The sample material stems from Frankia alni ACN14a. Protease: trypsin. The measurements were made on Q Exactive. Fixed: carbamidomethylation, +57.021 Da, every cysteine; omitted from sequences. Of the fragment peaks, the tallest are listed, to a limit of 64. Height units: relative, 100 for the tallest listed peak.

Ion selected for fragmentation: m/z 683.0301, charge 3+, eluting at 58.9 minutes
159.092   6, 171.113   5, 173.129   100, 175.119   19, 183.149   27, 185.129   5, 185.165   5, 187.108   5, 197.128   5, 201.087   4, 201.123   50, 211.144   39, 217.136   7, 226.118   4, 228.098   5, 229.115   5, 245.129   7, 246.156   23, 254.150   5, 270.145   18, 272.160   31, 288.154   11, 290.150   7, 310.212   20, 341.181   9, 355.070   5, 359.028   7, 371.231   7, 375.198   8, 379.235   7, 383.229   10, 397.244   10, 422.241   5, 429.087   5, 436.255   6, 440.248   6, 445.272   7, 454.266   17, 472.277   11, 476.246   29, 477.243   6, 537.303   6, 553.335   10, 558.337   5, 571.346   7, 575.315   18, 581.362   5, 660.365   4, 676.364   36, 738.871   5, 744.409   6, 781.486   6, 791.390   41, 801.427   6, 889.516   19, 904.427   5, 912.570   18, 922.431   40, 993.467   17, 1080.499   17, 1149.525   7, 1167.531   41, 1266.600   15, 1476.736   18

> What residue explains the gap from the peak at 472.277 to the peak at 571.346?
The difference is 99.069, which corresponds to valine (V), residue mass 99.068.

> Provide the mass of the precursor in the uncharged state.
Computed: 2046.068 Da. Method: (m/z − 1.00728) × 3.

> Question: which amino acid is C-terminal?
R, that is, arginine.

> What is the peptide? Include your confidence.
SISLAVPLVSSAMDTVTEAR (0.99)

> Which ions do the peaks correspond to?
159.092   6 none, 171.113   5 AV internal, 173.129   100 a2+, 175.119   19 y1+, 183.149   27 PL-CO internal, 185.129   5 LA internal, 185.165   5 none, 187.108   5 VS internal, 197.128   5 VP internal, 201.087   4 EA internal, 201.123   50 b2+, 211.144   39 PL internal, 217.136   7 none, 226.118   4 none, 228.098   5 none, 229.115   5 none, 245.129   7 none, 246.156   23 y2+, 254.150   5 SLA-H2O internal, 270.145   18 b3-H2O+, 272.160   31 SLA internal, 288.154   11 b3+, 290.150   7 none, 310.212   20 VPL internal, 341.181   9 none, 355.070   5 none, 359.028   7 none, 371.231   7 SLAV internal, 375.198   8 y3+, 379.235   7 none, 383.229   10 b4-H2O+, 397.244   10 PLVS internal, 422.241   5 none, 429.087   5 none, 436.255   6 none, 440.248   6 none, 445.272   7 none, 454.266   17 b5-H2O+, 472.277   11 b5+, 476.246   29 y4+, 477.243   6 none, 537.303   6 none, 553.335   10 b6-H2O+, 558.337   5 none, 571.346   7 b6+, 575.315   18 y5+, 581.362   5 none, 660.365   4 none, 676.364   36 y6+, 738.871   5 y14++, 744.409   6 none, 781.486   6 b8+, 791.390   41 y7+, 801.427   6 none, 889.516   19 none, 904.427   5 y8-H2O+, 912.570   18 none, 922.431   40 y8+, 993.467   17 y9+, 1080.499   17 y10+, 1149.525   7 y11-H2O+, 1167.531   41 y11+, 1266.600   15 y12+, 1476.736   18 y14+

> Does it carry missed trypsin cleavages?
No, none.